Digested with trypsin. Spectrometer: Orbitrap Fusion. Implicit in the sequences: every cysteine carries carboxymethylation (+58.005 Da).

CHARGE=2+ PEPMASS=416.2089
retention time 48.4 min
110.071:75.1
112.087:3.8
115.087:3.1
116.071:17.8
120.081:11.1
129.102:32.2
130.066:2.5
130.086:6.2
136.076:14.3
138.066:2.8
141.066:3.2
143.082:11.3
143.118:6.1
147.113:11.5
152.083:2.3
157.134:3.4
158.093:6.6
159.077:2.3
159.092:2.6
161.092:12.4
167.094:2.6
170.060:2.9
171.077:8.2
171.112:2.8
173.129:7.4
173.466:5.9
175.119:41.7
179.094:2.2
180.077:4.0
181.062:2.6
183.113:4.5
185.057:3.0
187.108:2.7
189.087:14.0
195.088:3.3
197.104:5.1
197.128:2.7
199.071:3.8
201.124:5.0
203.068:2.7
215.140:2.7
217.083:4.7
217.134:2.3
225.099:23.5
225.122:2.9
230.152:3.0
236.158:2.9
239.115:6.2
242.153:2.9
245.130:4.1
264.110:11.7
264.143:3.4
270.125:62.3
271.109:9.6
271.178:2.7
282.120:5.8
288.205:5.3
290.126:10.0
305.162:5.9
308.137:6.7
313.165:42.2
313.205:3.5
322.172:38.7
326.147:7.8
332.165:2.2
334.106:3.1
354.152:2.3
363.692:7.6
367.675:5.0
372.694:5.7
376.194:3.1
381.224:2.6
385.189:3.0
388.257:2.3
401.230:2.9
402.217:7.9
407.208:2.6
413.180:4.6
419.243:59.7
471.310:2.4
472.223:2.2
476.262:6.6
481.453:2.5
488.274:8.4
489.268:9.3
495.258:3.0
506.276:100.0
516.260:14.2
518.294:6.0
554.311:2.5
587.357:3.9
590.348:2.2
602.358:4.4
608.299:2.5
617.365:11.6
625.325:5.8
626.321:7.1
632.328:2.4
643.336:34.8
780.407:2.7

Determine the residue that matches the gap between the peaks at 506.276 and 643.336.
The two peaks differ by 137.060; this matches histidine (H), residue mass 137.059.

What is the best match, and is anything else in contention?
STHSPFR, 98%

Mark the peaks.
506.276 (y4) | 110.071 (Imm-H) | 419.243 (y3) | 313.165 (y5-H2O++) | 175.119 (y1) | 322.172 (y5++) | 643.336 (y5) | 225.099 (HS internal) | 189.087 (b2) | 161.092 (a2) | 120.081 (Imm-F) | 171.077 (b2-H2O) | 402.217 (y3-NH3) | 326.147 (b3) | 363.692 (y6-H2O++) | 308.137 (b3-H2O) | 158.093 (y1-NH3) | 239.115 (TH internal) | 305.162 (y2-NH3) | 625.325 (y5-H2O) | 372.694 (y6++) | 197.104 (HS-CO internal) | 413.180 (b4) | 245.130 (y4-NH3++) | 112.087 (Imm-R-NH3) | 401.230 (y3-H2O) | 407.208 (parent-H2O++)